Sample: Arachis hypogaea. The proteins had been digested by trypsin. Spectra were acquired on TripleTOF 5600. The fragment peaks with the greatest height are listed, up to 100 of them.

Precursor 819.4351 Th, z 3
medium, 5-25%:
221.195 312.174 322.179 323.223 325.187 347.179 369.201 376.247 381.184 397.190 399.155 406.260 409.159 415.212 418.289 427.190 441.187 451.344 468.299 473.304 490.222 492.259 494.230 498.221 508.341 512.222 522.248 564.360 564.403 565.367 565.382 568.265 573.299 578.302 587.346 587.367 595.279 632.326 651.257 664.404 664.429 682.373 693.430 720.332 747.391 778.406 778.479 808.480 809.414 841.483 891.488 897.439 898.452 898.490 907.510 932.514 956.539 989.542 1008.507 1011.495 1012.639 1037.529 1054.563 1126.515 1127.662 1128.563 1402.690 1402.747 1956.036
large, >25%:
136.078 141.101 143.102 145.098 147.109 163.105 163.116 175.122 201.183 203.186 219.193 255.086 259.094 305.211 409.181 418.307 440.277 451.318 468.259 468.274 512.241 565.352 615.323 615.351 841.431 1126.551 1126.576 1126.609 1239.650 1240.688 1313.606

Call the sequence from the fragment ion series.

With m/z 819.4351 and charge 3+, the precursor has a neutral mass of 2455.283 Da.

y ladder (C-terminus first), start = water + proton (19.018):
y1 451.318: +432.300 = K(+304.21)
y2 508.341: +57.023 = G
y3 565.367: +57.026 = G
y4 664.429: +99.062 = V
y5 778.479: +114.050 = N
y6 907.510: +129.031 = E
y7 1054.563: +147.053 = F
From the last y ion to the whole peptide (MH+): 1401.73 = residues not identified by this step

b ladder from the N-terminus, baseline proton = 1.007:
b1 468.274: +467.267 = Y with the terminal +304.21
b2 615.351: +147.077 = F
b4 841.431: +226.080 = a gap, perhaps E + P
b5 898.452: +57.021 = G
b7 1126.576: +228.124 = a gap, perhaps D + L/I, or E + V
b8 1239.650: +113.074 = L/I

From b 1239.650, y 1054.563 and the neutral mass: 163.09 = Y

Sequence with mass gaps: (itraq8)-YF(226.080 Da)G(228.124 Da)LYFENVGGK(itraq8). I and L are not distinguished.

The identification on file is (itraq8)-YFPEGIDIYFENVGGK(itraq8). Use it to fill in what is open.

226.080 Da is PE, whose residues add up to 226.095.
228.124 Da is ID, whose residues add up to 228.111.
Peptide mass: 2455.288 Da (calculated).

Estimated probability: 99%
Assignments: 451.318 [y1 +K(itraq8)] | 508.341 [y2 +G] | 565.367 [y3 +G] | 664.429 [y4 +V] | 778.479 [y5 +N] | 907.510 [y6 +E] | 1054.563 [y7 +F] | 468.274 [b1 +(itraq8)-Y] | 615.351 [b2 +F] | 841.431 [b4 +PE] | 898.452 [b5 +G] | 1126.576 [b7 +ID] | 1239.650 [b8 +I] | 1402.747 [b9 +Y] | 440.277 [a1] | 587.346 [a2] | 136.078 [Y immonium] | 305.211 [cleaved tag]